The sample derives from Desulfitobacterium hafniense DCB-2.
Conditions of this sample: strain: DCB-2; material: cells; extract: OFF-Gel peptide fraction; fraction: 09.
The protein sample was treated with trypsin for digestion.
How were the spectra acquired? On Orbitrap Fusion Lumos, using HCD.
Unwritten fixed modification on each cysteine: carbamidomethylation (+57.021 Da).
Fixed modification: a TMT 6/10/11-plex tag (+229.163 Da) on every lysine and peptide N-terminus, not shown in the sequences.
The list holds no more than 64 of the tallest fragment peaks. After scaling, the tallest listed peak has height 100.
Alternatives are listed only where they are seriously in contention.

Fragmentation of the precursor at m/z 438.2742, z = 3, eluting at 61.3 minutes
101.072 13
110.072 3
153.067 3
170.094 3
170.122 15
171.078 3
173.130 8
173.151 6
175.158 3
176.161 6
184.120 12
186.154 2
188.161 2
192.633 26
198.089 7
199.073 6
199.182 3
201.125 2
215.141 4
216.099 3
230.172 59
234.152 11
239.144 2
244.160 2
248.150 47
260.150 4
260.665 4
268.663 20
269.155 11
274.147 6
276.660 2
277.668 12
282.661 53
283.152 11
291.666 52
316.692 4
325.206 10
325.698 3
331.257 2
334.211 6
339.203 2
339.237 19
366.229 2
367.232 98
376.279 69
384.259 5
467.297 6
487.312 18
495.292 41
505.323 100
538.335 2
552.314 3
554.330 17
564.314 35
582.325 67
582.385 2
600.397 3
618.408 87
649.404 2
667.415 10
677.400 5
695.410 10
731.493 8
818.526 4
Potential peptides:
1) HQSILEK, 99%
Modified residues: only the fixed ones
Formula: C53[13C]8H103N13[15N]2O16
Precursor mass error: +7.0 ppm
Bonds covered: 6 of 6
From protein: Type I restriction enzyme endonuclease subunit (Dhaf_3955, B8FSI0)
Precursor neutral mass: 1311.801 Da
Order not shown by the fragments: none
Labelled peaks:
101.072 13 imm Q
110.072 3 imm H
153.067 3 ?
170.094 3 ?
170.122 15 ?
171.078 3 ?
173.130 8 SI-CO internal
173.151 6 ?
175.158 3 ?
176.161 6 ?
184.120 12 b1++
186.154 2 ?
188.161 2 ?
192.633 26 ?
198.089 7 QS-H2O internal
199.073 6 ?
199.182 3 ?
201.125 2 SI internal
215.141 4 ?
216.099 3 QS internal
230.172 59 cleaved tag
234.152 11 ?
239.144 2 b2-H2O++
244.160 2 y2-H2O++
248.150 47 b2++
260.150 4 ?
260.665 4 ?
268.663 20 ?
269.155 11 ?
274.147 6 ?
276.660 2 ?
277.668 12 ?
282.661 53 b3-H2O++
283.152 11 b3-NH3++
291.666 52 b3++
316.692 4 ?
325.206 10 ?
325.698 3 ?
331.257 2 ?
334.211 6 ?
339.203 2 b4-H2O++
339.237 19 a1
366.229 2 ?
367.232 98 b1
376.279 69 y1
384.259 5 ?
467.297 6 a2
487.312 18 y2-H2O
495.292 41 b2
505.323 100 y2
538.335 2 ?
552.314 3 ?
554.330 17 a3
564.314 35 b3-H2O
582.325 67 b3
582.385 2 ?
600.397 3 y3-H2O
618.408 87 y3
649.404 2 ?
667.415 10 a4
677.400 5 b4-H2O
695.410 10 b4
731.493 8 y4
818.526 4 y5